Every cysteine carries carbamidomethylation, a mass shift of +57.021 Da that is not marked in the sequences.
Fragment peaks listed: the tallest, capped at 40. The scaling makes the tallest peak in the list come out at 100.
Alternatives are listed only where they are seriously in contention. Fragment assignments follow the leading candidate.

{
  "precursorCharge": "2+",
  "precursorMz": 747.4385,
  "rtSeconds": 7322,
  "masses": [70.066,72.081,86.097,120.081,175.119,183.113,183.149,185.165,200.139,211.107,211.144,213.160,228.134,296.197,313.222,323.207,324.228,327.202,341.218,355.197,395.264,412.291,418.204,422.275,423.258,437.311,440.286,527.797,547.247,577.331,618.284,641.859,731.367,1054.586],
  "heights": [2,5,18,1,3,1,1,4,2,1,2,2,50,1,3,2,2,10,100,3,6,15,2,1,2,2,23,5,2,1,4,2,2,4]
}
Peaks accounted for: 175.119 y1 +R, 418.204 y3 +QD, 547.247 y4 +E, 618.284 y5 +A, 731.367 y6 +L, 1054.586 y9 +PLL, 527.797 y9^2, 577.331 y10^2 +V, 228.134 b2 +IN, 341.218 b3 +L, 440.286 b4 +V, 211.107 b2-NH3, 323.207 b3-H2O, 422.275 b4-H2O, 423.258 b4-NH3, 200.139 a2, 313.222 a3, 412.291 a4, 183.149 internal PL-CO, 185.165 internal LV-CO, 211.144 internal PL, 213.160 internal LV, 324.228 internal PLL, 327.202 internal NLV, 437.311 internal PLLL, 70.066 immonium P, 72.081 immonium V, 86.097 immonium L/I
Candidate: INLVPLLLAEQDR
ID confidence: almost certain
Elemental formula: C67H116N18O20
Monoisotopic mass: 1492.8613 Da
Precursor error: +0.7 ppm
Species: Cryptococcus neoformans

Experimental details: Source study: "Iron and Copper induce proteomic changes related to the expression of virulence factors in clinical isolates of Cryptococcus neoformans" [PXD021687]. Taxonomy: Cryptococcus neoformans VNI. Cells were broken by bead beating in lysis buffer and the cytoplasmic extract was cleaned on a concentrator gel. Proteins were reduced, alkylated and digested in-gel with trypsin. Label-free nanoLC-MS/MS was run on an EASY-nLC1000 with a Q Exactive HF. Enzyme: trypsin. Spectrometer: Q Exactive HF.